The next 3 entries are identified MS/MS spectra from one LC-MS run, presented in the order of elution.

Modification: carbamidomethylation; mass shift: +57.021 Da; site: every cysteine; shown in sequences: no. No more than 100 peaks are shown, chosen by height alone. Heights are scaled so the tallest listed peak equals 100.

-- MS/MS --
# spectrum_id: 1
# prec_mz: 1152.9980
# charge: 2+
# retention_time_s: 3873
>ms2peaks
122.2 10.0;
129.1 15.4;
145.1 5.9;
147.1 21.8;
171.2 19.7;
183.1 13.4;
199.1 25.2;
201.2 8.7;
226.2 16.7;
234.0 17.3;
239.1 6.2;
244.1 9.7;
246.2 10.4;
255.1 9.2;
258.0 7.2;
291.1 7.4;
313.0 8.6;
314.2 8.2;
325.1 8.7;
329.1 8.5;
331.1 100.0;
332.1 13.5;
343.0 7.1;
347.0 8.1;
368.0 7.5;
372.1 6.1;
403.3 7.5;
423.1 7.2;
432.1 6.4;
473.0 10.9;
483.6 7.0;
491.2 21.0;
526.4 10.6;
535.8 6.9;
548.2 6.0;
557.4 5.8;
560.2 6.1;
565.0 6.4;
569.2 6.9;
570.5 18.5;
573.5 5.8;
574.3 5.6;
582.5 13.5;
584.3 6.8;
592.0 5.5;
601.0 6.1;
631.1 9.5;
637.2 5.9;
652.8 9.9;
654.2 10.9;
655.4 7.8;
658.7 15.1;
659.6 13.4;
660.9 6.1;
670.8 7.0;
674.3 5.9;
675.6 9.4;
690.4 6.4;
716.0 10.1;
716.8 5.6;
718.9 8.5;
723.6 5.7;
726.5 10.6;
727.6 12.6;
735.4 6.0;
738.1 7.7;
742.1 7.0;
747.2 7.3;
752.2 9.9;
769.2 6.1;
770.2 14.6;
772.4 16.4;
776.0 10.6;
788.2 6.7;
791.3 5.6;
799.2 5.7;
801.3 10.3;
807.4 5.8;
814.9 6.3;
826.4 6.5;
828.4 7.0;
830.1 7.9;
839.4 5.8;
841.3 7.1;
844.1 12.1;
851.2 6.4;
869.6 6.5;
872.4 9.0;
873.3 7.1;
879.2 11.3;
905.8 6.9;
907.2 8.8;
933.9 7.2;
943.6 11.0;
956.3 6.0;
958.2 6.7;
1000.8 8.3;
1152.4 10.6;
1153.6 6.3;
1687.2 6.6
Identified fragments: 234.0 is y2 +TN, 331.1 is y3 +P, 491.2 is y4 +C, 548.2 is y5 +G, 770.2 is b7, 956.3 is b9 +VS, 313.0 is y3-H2O, 788.2 is y8-NH3, 752.2 is b7-H2O, 851.2 is b8-H2O, 145.1 is a2, 841.3 is a8
Best hit: DGDPKKEVSGLEEDGAEGCPTN picked at isotope +1
Reliability: 0.85
Runners-up: another sequence or form, probability 0.15

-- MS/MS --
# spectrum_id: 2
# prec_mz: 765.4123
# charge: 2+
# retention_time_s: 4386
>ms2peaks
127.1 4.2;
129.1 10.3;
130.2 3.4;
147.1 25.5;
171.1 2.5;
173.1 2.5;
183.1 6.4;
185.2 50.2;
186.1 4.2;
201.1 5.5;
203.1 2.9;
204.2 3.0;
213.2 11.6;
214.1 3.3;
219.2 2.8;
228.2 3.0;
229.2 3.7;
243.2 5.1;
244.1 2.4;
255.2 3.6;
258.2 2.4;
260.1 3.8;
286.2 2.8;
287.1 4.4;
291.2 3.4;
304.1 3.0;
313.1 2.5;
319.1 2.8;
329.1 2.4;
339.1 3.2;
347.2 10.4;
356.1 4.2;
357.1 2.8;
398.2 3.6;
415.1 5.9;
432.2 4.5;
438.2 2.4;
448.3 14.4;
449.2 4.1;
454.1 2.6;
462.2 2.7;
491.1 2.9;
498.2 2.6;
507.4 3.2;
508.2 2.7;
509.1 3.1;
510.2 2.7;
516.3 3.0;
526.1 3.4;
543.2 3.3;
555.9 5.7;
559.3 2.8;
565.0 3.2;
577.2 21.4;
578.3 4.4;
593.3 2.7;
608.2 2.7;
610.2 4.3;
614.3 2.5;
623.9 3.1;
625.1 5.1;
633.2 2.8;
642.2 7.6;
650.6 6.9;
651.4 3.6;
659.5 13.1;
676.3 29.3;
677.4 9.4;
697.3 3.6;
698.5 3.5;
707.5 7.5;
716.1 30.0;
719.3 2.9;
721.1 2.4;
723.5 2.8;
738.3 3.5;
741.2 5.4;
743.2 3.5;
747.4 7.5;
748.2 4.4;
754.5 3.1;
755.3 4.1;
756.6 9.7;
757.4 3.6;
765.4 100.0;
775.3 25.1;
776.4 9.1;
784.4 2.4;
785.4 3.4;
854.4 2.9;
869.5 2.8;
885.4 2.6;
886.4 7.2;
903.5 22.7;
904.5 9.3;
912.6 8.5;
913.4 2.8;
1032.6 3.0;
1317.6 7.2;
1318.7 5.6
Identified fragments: 147.1 is y1 +K, 260.1 is y2 +L, 347.2 is y3 +S, 448.3 is y4 +T, 577.2 is y5 +E, 676.3 is y6 +V, 775.3 is y7 +V, 903.5 is y8 +Q, 516.3 is y9++ +Q, 1317.6 is y12 +N(deam)GN, 659.5 is y12++, 716.1 is y13++ +L, 213.2 is b2 +VL, 755.3 is b7, 854.4 is b8 +V, 129.1 is y1-H2O, 243.2 is y2-NH3, 329.1 is y3-H2O, 559.3 is y5-H2O, 757.4 is y7-H2O, 885.4 is y8-H2O, 886.4 is y8-NH3, 610.2 is b6-NH3, 738.3 is b7-NH3, 185.2 is a2, 756.6 is p-H2O++, 449.2 is y4 isotope, 578.3 is y5 isotope, 677.4 is y6 isotope, 776.4 is y7 isotope, 904.5 is y8 isotope, 1318.7 is y12 isotope
Best hit: VLN(deam)GNQQVVETSLK
Reliability: 0.85
Runners-up: VLNGNQ(deam)QVVETSLK, probability 0.05
The doubt is over which residue is modified.

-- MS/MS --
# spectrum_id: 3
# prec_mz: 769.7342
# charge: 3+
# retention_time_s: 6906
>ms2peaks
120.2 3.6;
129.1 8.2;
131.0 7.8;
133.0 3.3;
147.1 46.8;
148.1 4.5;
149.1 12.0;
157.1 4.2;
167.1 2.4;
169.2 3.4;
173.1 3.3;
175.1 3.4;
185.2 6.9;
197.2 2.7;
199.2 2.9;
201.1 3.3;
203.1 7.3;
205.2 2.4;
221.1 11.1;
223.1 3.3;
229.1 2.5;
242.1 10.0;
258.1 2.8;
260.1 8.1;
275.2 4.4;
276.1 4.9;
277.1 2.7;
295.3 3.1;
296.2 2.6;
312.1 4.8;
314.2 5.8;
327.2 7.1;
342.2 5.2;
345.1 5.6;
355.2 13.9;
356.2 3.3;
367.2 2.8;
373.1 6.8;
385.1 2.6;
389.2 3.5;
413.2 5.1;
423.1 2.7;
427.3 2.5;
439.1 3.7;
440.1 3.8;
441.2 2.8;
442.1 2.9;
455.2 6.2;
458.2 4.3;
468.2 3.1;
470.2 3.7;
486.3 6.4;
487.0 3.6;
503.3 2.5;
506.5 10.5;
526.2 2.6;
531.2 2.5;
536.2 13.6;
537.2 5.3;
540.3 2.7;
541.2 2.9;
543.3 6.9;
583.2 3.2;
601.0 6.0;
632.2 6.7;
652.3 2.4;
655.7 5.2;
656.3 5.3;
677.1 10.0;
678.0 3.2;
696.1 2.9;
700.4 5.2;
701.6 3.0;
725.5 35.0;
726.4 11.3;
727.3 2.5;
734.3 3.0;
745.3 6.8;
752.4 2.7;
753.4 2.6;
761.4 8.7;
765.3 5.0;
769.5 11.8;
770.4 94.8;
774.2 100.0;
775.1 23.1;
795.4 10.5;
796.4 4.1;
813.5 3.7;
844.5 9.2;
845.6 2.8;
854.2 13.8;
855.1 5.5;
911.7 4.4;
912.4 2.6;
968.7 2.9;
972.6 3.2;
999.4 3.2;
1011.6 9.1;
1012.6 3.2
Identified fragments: 147.1 is y1 +K, 275.2 is y2 +K, 700.4 is y6, 813.5 is y7 +I, 1011.6 is y9 +PT, 506.5 is y9++, 677.1 is y12++ +PED, 725.5 is y13++ +P, 774.2 is y14++ +P, 854.2 is y15++ +C, 173.1 is b2 +N(deam)G, 260.1 is b3 +S, 373.1 is b4 +L, 486.3 is b5 +L, 761.4 is b7 +DC, 129.1 is y1-H2O, 242.1 is b3-H2O, 355.2 is b4-H2O, 795.4 is b15-H2O++ or y7-H2O, 701.6 is y6 isotope, 1012.6 is y9 isotope
Best hit: N(deam)GSLLDCPPPEDPTIAQLLKK
Reliability: 0.98

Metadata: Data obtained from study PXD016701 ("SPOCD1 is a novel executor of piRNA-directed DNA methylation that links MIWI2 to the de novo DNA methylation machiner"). Species of origin: Mus musculus. Recorded for this sample: material: foetal testis; time: embryonic day 16.5; genotype: Spocd1 HA-tagged (Spocd1HA/+); treatment: benzonase; extract: anti-HA immunoprecipitation. Proteins were cut into peptides with trypsin. For these measurements the instrument was Orbitrap Fusion Lumos and fragmentation was done by HCD. Fragments were measured at unit resolution, so match them within 0.5 m/z.